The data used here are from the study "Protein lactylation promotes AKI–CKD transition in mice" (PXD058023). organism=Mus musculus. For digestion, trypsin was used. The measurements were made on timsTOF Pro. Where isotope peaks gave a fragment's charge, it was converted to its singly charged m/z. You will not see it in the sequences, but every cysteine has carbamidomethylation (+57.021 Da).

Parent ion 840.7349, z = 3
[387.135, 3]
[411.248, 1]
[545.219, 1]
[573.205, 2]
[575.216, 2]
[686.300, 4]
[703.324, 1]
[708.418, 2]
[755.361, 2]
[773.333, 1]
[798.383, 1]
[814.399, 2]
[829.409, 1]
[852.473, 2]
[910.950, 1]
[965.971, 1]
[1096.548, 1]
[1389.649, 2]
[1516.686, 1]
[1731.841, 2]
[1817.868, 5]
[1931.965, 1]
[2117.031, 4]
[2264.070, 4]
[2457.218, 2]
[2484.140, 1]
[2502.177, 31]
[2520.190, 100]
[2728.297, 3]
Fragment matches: y3 411.248, y6 708.418, y8 852.473, y10 1096.548, y13 1516.686, y15 1817.868, y16++ 965.971, y17 2117.031, y18 2264.070, y18+++ 755.361, b5 703.324, b3-NH3 387.135, b4-NH3 573.205, b5-NH3 686.300, b6-NH3 773.333, p 2520.190
What it could be:
  QQM(+15.99)WISK(+86.04)QEYDESGPSIVHR (prob. 0.40)